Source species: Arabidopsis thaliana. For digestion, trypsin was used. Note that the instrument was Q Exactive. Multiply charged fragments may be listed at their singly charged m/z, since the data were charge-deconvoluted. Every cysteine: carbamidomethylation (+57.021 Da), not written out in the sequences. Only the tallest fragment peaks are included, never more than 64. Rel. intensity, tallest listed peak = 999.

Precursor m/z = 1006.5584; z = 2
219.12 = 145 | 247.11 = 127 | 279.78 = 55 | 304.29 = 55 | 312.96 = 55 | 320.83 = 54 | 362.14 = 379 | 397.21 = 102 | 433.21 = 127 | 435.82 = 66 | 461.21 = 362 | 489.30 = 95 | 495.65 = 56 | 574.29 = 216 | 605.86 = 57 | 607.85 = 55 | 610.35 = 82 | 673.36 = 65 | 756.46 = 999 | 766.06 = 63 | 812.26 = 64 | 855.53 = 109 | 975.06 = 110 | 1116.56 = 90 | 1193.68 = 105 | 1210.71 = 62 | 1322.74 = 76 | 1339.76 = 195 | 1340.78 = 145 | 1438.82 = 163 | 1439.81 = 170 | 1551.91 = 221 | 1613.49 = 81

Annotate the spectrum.
489.30 (y4) | 756.46 (y7 +PGI) | 855.53 (y8 +V) | 1210.71 (y11 +QNI) | 605.86 (y11++) | 1339.76 (y12 +E) | 1438.82 (y13 +V) | 1551.91 (y14 +L) | 247.11 (b2 +M(ox)V) | 362.14 (b3 +D) | 461.21 (b4 +V) | 574.29 (b5 +L) | 673.36 (b6 +V) | 1193.68 (y11-NH3) | 1322.74 (y12-NH3) | 397.21 (b4-CH4SO) | 219.12 (a2) | 433.21 (a4) | 610.35 (PGIKVD internal)

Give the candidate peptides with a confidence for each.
{"M(ox)VDVLVEQNIVPGIKVDK": "99%"}